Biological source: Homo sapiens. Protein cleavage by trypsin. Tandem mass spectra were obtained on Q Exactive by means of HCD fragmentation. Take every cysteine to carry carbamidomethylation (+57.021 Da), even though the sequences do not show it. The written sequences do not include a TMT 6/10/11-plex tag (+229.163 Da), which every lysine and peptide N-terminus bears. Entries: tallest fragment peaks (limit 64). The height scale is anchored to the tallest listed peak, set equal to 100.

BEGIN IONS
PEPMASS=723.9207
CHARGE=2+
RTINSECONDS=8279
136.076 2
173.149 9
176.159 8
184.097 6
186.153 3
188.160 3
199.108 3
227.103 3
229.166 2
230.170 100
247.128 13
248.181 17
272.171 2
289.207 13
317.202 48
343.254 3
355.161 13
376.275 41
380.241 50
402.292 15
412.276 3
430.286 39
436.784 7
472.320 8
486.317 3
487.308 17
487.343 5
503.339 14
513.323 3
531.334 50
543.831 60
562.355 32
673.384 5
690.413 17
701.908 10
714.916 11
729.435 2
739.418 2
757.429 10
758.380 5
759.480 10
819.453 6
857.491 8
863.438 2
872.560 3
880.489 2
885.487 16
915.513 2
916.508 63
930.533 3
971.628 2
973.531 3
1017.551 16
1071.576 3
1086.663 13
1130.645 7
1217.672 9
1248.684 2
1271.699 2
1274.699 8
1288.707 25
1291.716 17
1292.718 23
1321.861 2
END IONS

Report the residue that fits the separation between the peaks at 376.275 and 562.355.
The residue matching the gap of 186.080 is tryptophan (W), residue mass 186.079.

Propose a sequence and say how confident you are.
SLTPEQWK
Posterior probability: 99%
Also possible: none found

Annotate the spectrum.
[(199.11, "internal TP"), (227.10, "internal PE"), (230.17, "intact tag"), (289.21, "a1"), (317.20, "b1"), (355.16, "internal PEQ"), (376.28, "y1"), (402.29, "a2"), (412.28, "b2-H2O"), (430.29, "b2"), (503.34, "a3"), (513.32, "b3-H2O"), (531.33, "b3"), (562.36, "y2"), (673.38, "y3-NH3"), (690.41, "y3"), (714.92, "precursor-H2O++"), (729.44, "a5"), (739.42, "b5-H2O"), (757.43, "b5"), (819.45, "y4"), (857.49, "a6"), (885.49, "b6"), (916.51, "y5"), (1017.55, "y6"), (1071.58, "b7"), (1130.65, "y7")]

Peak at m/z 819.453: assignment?
m/z: 819.453 | Ion: y4 | Description: the last 4 residues (EQWK), charge 1+